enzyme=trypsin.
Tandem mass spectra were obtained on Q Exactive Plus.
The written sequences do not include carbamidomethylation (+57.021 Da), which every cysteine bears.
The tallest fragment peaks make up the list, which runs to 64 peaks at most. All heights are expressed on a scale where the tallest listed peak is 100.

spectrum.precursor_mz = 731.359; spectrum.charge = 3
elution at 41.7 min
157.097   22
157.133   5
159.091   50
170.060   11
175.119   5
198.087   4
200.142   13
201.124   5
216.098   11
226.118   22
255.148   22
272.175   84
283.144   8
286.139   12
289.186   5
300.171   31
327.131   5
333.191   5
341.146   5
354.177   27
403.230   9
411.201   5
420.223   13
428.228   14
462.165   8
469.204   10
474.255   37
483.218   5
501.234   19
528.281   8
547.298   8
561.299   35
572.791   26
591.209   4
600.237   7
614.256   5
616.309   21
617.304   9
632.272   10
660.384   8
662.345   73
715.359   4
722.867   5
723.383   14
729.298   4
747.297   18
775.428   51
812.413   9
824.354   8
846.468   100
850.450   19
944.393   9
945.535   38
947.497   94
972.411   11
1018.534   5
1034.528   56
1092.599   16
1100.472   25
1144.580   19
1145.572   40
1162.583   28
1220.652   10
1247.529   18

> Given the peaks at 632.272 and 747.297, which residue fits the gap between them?
The gap equals 115.025 and corresponds to aspartate (D), which has a residue mass of 115.027.

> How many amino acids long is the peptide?
22 residues long.

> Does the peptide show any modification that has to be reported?
Modifications to report: none.

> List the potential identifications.
GVESGAMDPQQFVAITSANAAK, 99%

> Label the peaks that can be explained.
b2 = 157.10, int SGA-H2O = 198.09, y2-NH3 = 201.12, int SGA = 216.10, b3 = 286.14, y3 = 289.19, int DPQ = 341.15, int PQQ = 354.18, y4 = 403.23, int DPQQ = 469.20, b6-H2O = 483.22, b6 = 501.23, y6 = 561.30, b7-H2O = 614.26, b7 = 632.27, y7 = 662.35, y14++ = 723.38, b8-H2O = 729.30, b8 = 747.30, y8 = 775.43, y9 = 846.47, y10 = 945.54, b10 = 972.41, y11 = 1092.60, b11 = 1100.47, y12 = 1220.65, b12 = 1247.53

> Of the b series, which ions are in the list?
b2, b3, b6, b7, b8, b10, b11 and b12.

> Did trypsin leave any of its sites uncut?
It has none.

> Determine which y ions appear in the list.
y3, y4, y6, y7, y8, y9, y10, y11, y12 and y14.